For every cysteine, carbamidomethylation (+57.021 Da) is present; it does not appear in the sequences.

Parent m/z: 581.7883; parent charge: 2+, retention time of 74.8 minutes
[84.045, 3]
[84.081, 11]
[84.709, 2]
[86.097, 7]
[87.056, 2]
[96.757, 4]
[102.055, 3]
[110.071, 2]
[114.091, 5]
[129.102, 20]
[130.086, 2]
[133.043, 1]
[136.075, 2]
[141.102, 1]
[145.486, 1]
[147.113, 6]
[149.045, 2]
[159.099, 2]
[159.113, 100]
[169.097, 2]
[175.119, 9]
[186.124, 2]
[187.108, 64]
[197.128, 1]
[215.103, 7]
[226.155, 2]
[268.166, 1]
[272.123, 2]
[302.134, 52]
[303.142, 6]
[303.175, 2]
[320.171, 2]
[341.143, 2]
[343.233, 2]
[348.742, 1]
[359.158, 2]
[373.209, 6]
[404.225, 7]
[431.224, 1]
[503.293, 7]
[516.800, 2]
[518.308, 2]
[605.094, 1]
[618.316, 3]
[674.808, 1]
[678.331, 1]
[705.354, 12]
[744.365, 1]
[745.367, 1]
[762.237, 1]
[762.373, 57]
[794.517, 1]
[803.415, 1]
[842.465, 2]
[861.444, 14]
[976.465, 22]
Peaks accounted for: {"imm(Q-NH3)": 84.045, "a2": 159.113, "b2-H2O": 169.097, "y1": 175.119, "b2": 187.108, "internal-VD": 215.103, "internal-DVG": 272.123, "b3": 302.134, "y2": 303.175, "internal-DVGS": 359.158, "y3": 404.225, "y8++": 431.224, "y4": 503.293, "y5": 618.316, "y6": 705.354, "y7-H2O": 744.365, "y7": 762.373, "y8": 861.444, "y9": 976.465}
Peptide candidates:
1. SVDVGSDVTQR 99%
Modifications: none; Calculated mass: 1161.5626 Da; Explained intensity: 76%; Bond coverage: 9 of 10; Protein match: Uncharacterized protein (TRIADDRAFT_62633, B3SEE2); Order not fixed by the main ion series: S1-V2

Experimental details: The sample was taken from Trichoplax sp. H2. Experimental condition: material: whole animals. Digest: trypsin. Acquisition details: instrument Q Exactive, fragmentation HCD.